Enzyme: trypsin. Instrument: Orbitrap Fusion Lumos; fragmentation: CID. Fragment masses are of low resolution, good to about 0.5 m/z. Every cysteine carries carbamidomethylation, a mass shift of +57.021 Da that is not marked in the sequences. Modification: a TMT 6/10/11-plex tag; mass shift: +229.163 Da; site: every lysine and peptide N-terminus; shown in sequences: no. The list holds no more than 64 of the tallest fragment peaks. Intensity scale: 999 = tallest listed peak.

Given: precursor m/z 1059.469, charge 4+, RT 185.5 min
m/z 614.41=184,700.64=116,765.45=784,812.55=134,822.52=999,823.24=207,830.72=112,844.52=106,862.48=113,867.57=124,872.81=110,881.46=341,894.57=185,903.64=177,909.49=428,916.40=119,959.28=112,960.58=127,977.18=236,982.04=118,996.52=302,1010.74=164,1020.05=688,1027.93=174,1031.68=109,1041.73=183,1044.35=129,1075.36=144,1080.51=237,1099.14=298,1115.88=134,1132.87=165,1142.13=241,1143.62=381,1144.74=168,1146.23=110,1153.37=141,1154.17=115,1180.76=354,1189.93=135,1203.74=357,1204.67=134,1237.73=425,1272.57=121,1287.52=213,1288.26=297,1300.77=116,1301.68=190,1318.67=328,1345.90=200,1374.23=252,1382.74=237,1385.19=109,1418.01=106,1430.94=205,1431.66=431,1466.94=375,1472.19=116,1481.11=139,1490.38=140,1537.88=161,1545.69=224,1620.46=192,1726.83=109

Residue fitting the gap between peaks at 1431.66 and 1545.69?
The residue matching the gap of 114.03 is asparagine (N), residue mass 114.04.

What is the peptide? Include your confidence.
NQAADDDDEDLNDTNYDEFNGYAGSLFSSGPYEK - high

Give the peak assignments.
| m/z | ion |
|---|---|
| 614.41 | b4 |
| 765.45 | y4 |
| 822.52 | y5 |
| 844.52 | b6 |
| 881.46 | b14++ |
| 903.64 | y15++ |
| 909.49 | y6 |
| 977.18 | y16++ |
| 996.52 | y7 |
| 1020.05 | b16++ |
| 1041.73 | y17++ |
| 1099.14 | y18++ |
| 1142.13 | b18++ |
| 1143.62 | y8 |
| 1144.74 | y8 M+1 |
| 1180.76 | y19++ |
| 1237.73 | y20++ |
| 1272.57 | b20++ |
| 1288.26 | y21++ |
| 1318.67 | b10 |
| 1345.90 | y22++ |
| 1382.74 | b22++ or y11-H2O |
| 1418.01 | b23++ |
| 1431.66 | b11 |
| 1481.11 | b25-H2O++ |
| 1490.38 | b25++ |
| 1537.88 | b26-H2O++ |
| 1545.69 | b12 |
| 1620.46 | b27++ |
| 1726.83 | b30-H2O++ |

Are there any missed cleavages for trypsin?
No site was missed.

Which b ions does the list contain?
b4, b6, b10, b11, b12, b14, b16, b18, b20, b23, b25 and b27.

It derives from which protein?
Pre-mRNA-processing factor 6 (PRPF6, O94906), residues 63 to 96.